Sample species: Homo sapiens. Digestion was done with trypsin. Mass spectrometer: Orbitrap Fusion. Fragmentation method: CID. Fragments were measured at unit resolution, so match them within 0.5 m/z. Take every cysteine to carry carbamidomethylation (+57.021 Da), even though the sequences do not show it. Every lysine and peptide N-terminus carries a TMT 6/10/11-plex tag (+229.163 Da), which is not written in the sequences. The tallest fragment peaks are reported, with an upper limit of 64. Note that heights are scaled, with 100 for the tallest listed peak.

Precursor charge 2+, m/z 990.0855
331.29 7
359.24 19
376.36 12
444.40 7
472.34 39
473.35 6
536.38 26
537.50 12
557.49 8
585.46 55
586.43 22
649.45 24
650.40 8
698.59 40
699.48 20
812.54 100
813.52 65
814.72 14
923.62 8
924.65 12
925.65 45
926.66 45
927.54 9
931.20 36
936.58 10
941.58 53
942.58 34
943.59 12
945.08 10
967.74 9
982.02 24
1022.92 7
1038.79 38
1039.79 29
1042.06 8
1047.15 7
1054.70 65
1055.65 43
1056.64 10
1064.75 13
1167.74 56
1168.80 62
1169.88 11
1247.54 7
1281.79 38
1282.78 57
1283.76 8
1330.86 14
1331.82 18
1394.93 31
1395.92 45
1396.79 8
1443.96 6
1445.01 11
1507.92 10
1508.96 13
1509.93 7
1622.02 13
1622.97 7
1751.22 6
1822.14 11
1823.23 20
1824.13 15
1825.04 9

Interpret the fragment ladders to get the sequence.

The neutral mass is 1978.156 Da for the 2+ precursor at m/z 990.0855.

With water plus a proton (19.018) as the starting point, the y ladder from the C-terminus reads:
y1 376.36: +357.34 = K(+229.16)
y2 536.38: +160.02 = C(+57.02)
y3 649.45: +113.07 = L/I
y5 941.58: +292.13 = possibly E + Y
y6 1054.70: +113.12 = L/I
y7 1167.74: +113.04 = L/I
y8 1281.79: +114.05 = N
y9 1394.93: +113.14 = L/I
y10 1507.92: +112.99 = L/I
What is left from the last y ion to MH+: 471.24 = possibly E + L/I, or N + Q, after taking off the terminal +229.16

Reading from the N-terminal end, the b series starts at a proton (1.007):
b1 359.24: +358.23 = E with the terminal +229.16
b2 472.34: +113.10 = L/I
b3 585.46: +113.12 = L/I
b4 698.59: +113.13 = L/I
b6 925.65: +227.06 = possibly A + R, or L/I + N, or Q + V
b7 1038.79: +113.14 = L/I
b9 1330.86: +292.07 = possibly E + Y
b10 1443.96: +113.10 = L/I
Delta (MH+ - H2O - last b): 517.19 = possibly C(+57.02) + K(+229.16)

Reading, N- to C-terminus: ELLLNLL<292.07>LCK (unresolved stretches are given as masses). Leu and Ile weigh the same, so both are written L.

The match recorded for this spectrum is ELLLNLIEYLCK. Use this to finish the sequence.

292.07: EY, 292.106 by calculation
The whole peptide comes to 1978.158 Da, against 1978.156 measured.

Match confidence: firm, 99%
Fragment ions:
m/z 376.36: y1
m/z 536.38: y2
m/z 649.45: y3
m/z 941.58: y5
m/z 1054.70: y6
m/z 1167.74: y7
m/z 1281.79: y8
m/z 1394.93: y9
m/z 1507.92: y10
m/z 359.24: b1
m/z 472.34: b2
m/z 585.46: b3
m/z 698.59: b4
m/z 925.65: b6
m/z 1038.79: b7
m/z 1330.86: b9
m/z 1443.96: b10
m/z 923.62: y5-H2O
m/z 331.29: a1
m/z 444.40: a2
m/z 557.49: a3
m/z 812.54: y4 or b5
m/z 473.35: b2 iso1
m/z 537.50: y2 iso1
m/z 586.43: b3 iso1
m/z 650.40: y3 iso1
m/z 699.48: b4 iso1
m/z 942.58: y5 iso1
m/z 1039.79: b7 iso1
m/z 1055.65: y6 iso1